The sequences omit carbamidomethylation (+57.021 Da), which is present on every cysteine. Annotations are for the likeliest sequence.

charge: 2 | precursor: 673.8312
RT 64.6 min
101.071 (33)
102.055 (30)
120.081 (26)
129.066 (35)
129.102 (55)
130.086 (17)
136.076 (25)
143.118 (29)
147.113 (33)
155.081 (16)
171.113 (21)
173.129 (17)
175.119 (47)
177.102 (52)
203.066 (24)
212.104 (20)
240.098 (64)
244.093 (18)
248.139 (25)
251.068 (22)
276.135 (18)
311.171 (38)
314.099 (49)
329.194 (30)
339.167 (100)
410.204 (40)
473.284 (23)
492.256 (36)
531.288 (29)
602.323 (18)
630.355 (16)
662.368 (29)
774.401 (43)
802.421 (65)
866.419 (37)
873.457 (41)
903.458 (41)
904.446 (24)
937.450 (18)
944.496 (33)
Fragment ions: b3 (339.167); y8-CH4SO (802.421); b2 (240.098); y1 (175.119); y9-CH4SO (873.457); b4 (410.204); a3 (311.171); y8 (866.419); y4 (492.256); y10-CH4SO (944.496); Q immonium (101.071); y3 (329.194); y6 (662.368); Y immonium (136.076); a2 (212.104); y9 (937.450)
First choice: (-17.03)-QQVAAGM(+15.99)GIYGPR
Confidence in the match: high
Runners-up: nothing close
Modifications: cyclisation to pyroglutamate on the N-terminus and oxidation on M7
Formula: C58H91N17O18S
Calculated monoisotopic mass: 1345.6449 Da
Precursor error: +2.2 ppm
Backbone bonds with an ion: 8 of 12
Source protein: Sedoheptulose-1,7-bisphosphatase, chloroplastic (D9Q98_005810, A0A9D4Z0Y1)
Neutral mass: 1345.648 Da
Order taken from the database: Q1-Q2, G6-M7, G8-I9, G11-P12

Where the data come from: Derived from Chlorella vulgaris. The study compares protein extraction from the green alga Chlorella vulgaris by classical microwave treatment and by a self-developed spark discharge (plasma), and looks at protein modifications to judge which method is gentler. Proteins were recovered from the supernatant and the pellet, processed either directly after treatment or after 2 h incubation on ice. Sample conditions: material: whole cells; treatment: spark discharge; extract: pellet; time: directly processed. Protease for the digest: trypsin. The mass spectrometer used was Q Exactive, with HCD as the fragmentation method.